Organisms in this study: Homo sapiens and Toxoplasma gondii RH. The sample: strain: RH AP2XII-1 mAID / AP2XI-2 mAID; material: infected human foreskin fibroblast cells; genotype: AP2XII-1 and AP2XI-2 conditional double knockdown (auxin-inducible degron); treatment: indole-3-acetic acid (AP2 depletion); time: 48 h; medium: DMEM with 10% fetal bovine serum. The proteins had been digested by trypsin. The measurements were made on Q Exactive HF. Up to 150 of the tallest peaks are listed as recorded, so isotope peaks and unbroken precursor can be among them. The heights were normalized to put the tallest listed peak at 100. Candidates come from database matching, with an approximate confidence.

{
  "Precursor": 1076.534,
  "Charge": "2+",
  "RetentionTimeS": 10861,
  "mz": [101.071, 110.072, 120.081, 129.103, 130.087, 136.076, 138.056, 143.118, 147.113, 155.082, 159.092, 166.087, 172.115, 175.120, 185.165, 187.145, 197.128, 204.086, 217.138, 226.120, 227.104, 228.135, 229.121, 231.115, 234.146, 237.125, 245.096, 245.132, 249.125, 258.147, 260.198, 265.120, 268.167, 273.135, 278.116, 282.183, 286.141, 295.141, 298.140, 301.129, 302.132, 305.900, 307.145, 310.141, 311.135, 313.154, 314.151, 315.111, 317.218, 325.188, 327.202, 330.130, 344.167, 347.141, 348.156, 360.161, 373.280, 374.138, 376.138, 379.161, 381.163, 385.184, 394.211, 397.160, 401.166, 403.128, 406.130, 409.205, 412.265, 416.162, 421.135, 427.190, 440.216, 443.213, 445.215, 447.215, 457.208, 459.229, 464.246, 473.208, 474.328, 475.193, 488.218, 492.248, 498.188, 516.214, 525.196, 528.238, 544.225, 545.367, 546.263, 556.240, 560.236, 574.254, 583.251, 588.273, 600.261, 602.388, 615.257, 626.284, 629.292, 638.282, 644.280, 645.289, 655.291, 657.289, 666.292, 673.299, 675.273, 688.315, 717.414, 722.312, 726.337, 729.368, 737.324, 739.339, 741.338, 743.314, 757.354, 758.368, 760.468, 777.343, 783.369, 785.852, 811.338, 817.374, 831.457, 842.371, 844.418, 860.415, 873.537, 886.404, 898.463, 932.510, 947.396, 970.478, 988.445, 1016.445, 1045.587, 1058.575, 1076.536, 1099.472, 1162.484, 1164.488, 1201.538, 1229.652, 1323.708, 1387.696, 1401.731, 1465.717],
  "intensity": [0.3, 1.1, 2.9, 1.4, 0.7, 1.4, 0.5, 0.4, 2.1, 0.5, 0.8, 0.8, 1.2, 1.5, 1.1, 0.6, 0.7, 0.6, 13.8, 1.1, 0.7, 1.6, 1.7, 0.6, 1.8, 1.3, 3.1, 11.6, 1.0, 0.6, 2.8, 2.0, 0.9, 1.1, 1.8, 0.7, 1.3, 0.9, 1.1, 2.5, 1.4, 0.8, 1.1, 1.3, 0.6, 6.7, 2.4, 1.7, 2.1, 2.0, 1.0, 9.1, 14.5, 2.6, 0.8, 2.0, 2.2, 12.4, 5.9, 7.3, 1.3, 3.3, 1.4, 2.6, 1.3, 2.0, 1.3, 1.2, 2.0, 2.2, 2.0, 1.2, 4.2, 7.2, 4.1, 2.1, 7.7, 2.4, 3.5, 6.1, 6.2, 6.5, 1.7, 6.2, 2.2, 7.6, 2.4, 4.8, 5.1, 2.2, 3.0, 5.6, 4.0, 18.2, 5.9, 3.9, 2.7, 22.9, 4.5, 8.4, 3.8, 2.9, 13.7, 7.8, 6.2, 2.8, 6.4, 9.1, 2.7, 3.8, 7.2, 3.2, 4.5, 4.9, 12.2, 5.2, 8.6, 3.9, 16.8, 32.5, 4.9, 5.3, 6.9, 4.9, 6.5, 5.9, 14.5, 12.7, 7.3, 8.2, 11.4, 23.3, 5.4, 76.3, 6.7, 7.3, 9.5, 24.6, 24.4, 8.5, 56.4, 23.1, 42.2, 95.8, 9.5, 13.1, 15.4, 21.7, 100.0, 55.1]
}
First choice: MLVDDIGDM(ox)TITNDGATILK (confidence 0.99)
Modified residues: oxidation on M9
Molecular formula: C90H154N22O34S2
Explained intensity: 37%
Bonds covered: 14 of 19
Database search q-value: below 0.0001
Species: Toxoplasma gondii
Precursor neutral mass: 2151.053 Da
Order not shown by the fragments: M1-L2, V3-D4, G7-T10
Peak assignments: y1-H2O (129.103) | y1-NH3 (130.087) | y1 (147.113) | a2 (217.138) | b2 (245.132) | y2 (260.198) | DIG internal (286.141) | VDD internal (330.130) | y3 (373.280) | DDIG internal (401.166) | LVDD internal (443.213) | b4 (459.229) | y4 (474.328) | y5 (545.367) | a5 (546.263) | b5-H2O (556.240) | b5 (574.254) | y6 (602.388) | y7 (717.414) | y8 (831.457) | y9 (932.510) | y10 (1045.587) | parent++ (1076.536) | y14-CH4SO (1401.731) | y14 (1465.717)